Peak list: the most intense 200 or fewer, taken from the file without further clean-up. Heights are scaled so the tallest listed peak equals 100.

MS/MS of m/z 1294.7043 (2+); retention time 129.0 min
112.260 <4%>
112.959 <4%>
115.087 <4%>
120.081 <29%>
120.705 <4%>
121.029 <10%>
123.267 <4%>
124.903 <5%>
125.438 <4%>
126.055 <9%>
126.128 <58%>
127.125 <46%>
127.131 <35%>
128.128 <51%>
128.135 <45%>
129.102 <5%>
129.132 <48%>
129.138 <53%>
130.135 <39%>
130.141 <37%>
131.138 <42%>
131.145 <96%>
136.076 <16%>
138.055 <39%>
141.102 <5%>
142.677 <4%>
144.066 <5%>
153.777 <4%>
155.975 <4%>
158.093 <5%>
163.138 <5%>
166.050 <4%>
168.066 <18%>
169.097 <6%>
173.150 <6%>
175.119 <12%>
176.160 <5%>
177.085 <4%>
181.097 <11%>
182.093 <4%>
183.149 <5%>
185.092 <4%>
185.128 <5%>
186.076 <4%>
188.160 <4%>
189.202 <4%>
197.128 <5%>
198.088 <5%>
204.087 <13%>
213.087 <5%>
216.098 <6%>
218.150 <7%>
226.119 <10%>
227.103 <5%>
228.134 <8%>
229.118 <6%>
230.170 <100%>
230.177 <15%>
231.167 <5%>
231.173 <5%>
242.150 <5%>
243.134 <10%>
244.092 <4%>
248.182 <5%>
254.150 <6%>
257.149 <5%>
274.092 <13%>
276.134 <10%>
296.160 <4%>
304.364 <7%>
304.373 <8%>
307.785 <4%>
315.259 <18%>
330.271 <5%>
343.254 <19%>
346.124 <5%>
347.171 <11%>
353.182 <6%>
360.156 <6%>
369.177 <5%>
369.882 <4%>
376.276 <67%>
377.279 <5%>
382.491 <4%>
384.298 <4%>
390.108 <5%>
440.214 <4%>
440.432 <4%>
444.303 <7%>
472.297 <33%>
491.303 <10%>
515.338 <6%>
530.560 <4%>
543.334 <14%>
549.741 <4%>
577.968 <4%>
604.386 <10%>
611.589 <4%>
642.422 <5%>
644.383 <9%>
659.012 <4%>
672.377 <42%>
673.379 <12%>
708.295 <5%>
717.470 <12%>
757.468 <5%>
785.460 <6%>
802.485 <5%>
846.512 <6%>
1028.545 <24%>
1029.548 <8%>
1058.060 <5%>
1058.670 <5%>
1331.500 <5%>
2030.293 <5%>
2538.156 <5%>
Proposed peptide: [TMT6plex]-IEAELQDIC[Carbamidomethyl]NDVLELLDK[TMT6plex] - near certain, 99%
PTMs: a TMT 6/10/11-plex tag on the N-terminus, carbamidomethylation on C9 and a TMT 6/10/11-plex tag on K18 | Elemental formula: C107[13C]8H192N24[15N]2O38S | Calculated mass: 2587.3821 Da | Error: +4.6 ppm | Bond coverage: 12 of 17 | From protein: 14-3-3 protein beta/alpha (YWHAB, P31946) | Residues: 88-105 | Organism: Homo sapiens | Observed mass: 2587.394 Da
Matched peaks: 126.128 = tag reporter, 127.125 = tag reporter, 127.131 = tag reporter, 128.128 = tag reporter, 128.135 = tag reporter, 129.132 = tag reporter, 129.138 = tag reporter, 130.135 = tag reporter, 130.141 = tag reporter, 131.138 = tag reporter, 131.145 = tag reporter, 230.170 = tag ion, 231.173 = tag ion iso1, 315.259 = a1, 343.254 = b1, 376.276 = y1, 377.279 = y1 iso1, 390.108 = C[Carbamidomethyl]ND internal, 444.303 = a2, 472.297 = b2, 491.303 = y2, 515.338 = a3, 543.334 = b3, 604.386 = y3, 644.383 = a4, 672.377 = b4, 673.379 = b4 iso1, 717.470 = y4, 757.468 = a5, 785.460 = b5, 846.512 = y5, 1028.545 = b7, 1029.548 = b7 iso1, 1058.670 = y7

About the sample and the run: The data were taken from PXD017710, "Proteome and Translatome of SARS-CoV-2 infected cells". In terms of species, the sample is from Homo sapiens. Recorded for this sample: run type: fraction series; material: cells; fraction: 3. Cleaved with trypsin. Which instrument and fragmentation? Q Exactive HF and HCD.